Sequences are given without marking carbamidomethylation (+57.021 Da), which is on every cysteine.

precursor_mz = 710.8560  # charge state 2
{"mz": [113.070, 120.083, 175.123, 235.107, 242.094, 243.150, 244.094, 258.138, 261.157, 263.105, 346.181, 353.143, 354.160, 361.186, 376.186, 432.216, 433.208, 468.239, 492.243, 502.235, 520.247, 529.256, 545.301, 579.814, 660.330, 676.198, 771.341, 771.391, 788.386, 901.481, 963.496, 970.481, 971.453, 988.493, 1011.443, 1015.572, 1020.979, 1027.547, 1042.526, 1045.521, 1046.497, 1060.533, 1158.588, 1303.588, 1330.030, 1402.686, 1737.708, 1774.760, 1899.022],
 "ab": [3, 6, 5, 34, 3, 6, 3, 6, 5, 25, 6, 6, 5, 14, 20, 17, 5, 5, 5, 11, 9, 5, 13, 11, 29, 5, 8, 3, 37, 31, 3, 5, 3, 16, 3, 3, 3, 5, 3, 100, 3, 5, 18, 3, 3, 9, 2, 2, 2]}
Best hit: DFLGSLQDLAADR [99%]
Modified residues: none
Formula: C61H97N17O22
Calculated mass: 1419.6994 Da
Backbone bonds with an ion: 9 of 12
Interpreted peaks:
120.083: imm. F
235.107: a2
244.094: internal-QD
261.157: internal-FL
263.105: b2
361.186: y3
376.186: b3
432.216: y4
433.208: b4
492.243: a5
502.235: b5-18
520.247: b5
545.301: y5
579.814: y11(2+)
660.330: y6
788.386: y7
901.481: y8
970.481: y9-18
988.493: y9
1042.526: b10-18
1045.521: y10
1060.533: b10

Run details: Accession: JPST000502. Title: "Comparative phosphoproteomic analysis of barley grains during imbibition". Conditions of this sample: organism: Hordeum vulgare; strain: Golden Promise; material: embryo; extract: phosphopeptide enrichment (HAMMOC, titania). The sample was digested using trypsin. Spectra were acquired on TripleTOF 5600.